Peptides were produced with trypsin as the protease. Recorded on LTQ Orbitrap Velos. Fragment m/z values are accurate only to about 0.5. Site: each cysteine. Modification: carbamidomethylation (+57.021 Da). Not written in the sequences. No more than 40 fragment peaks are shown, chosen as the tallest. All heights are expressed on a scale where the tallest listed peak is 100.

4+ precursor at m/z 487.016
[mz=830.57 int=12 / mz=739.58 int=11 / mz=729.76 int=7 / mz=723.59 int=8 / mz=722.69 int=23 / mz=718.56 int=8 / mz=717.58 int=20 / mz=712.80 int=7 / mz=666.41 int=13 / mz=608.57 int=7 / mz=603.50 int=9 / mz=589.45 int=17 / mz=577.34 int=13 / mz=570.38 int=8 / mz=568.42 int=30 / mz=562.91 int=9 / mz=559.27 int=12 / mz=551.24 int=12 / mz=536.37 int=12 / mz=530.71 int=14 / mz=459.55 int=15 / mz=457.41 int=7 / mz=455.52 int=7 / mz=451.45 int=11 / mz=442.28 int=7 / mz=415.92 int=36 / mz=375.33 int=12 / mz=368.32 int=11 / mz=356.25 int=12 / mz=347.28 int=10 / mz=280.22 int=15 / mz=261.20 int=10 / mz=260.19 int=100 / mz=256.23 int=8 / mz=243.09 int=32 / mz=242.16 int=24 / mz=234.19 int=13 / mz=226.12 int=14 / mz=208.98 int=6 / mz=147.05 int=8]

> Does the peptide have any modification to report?
Modified: yes (oxidation on M6).

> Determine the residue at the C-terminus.
K, lysine.

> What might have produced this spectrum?
NQLVDM[Oxidation]KRLEVDIDIK (confidence 99%)

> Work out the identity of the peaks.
{"147.05": "y1", "226.12": "b2-NH3", "242.16": "y2-H2O", "243.09": "b2", "260.19": "y2", "356.25": "b3", "375.33": "y3", "455.52": "b4", "459.55": "y11 3+", "551.24": "y9 2+", "568.42": "y14 3+", "570.38": "b5", "603.50": "y5", "729.76": "b12 2+"}

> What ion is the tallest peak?
m/z 260.19 = y2; the last 2 residues (IK), charge 1+.

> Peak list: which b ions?
b2, b3, b4, b5 and b12.